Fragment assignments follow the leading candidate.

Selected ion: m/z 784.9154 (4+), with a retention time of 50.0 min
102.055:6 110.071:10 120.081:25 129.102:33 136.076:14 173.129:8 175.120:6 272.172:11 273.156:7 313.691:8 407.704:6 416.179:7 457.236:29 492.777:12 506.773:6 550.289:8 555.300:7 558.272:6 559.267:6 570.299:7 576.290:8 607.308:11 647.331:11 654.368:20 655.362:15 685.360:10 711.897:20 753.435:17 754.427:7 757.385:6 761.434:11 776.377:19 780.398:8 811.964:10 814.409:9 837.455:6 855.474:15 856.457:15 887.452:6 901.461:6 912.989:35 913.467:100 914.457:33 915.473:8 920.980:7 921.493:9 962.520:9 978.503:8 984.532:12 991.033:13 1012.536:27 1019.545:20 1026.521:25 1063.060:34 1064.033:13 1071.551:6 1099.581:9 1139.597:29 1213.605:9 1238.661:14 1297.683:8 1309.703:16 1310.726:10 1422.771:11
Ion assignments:
175.12 → y1 +R
576.29 → y5
647.33 → y6 +A
776.38 → y7 +E
1026.52 → y9 +LH
1139.60 → y10 +L
570.30 → y10^2
1238.66 → y11 +V
1309.70 → y12 +A
655.36 → y12^2
1422.77 → y13 +L
711.90 → y13^2
761.43 → y14^2 +V
811.96 → y15^2 +T
855.47 → y16^2 +S
912.99 → y17^2 +D
962.52 → y18^2 +V
991.03 → y19^2 +G
1019.55 → y20^2 +G
1063.06 → y21^2 +S
555.30 → b5
654.37 → b6 +V
753.44 → b7 +V
856.46 → b8 +C
913.47 → b9 +G
457.24 → b9^2
1012.54 → b10 +V
506.77 → b10^2
1099.58 → b11 +S
550.29 → b11^2
1213.61 → b13 +GG
607.31 → b13^2
914.46 → b19^2
559.27 → y5-NH3
129.10 → a2
780.40 → precursor-H2O^4
102.06 → imm E
110.07 → imm H
Proposed sequence: VGNRQVVCGVSGGVDSTVLAVLLHEAGVNMR
Probability correct: 99%
PTMs: none | Chemical formula: C132H226N42O42S2 | Precursor mass error: +1.4 ppm | Bonds covered: 22 of 30 | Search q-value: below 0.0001 | From protein: GMP synthase (glutamine-hydrolyzing) (Amuc_0738, B2UQ39) | Organism: Akkermansia muciniphila | Measured neutral mass: 3135.632 Da | Order taken from the database: V1-Q5, L23-H24, G27-M30

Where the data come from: Derived from Akkermansia muciniphila ATCC BAA-835. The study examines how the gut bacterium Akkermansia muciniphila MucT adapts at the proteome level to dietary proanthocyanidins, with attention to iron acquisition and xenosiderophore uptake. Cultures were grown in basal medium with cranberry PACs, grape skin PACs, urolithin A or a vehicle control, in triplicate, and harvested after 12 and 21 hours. Experimental condition: strain: MucT (ATCC BAA-835); material: cells; medium: basal medium; treatment: vehicle control; time: 21 h. Proteolytic enzyme: trypsin. MS instrument: Orbitrap Exploris 480 | fragmentation: HCD.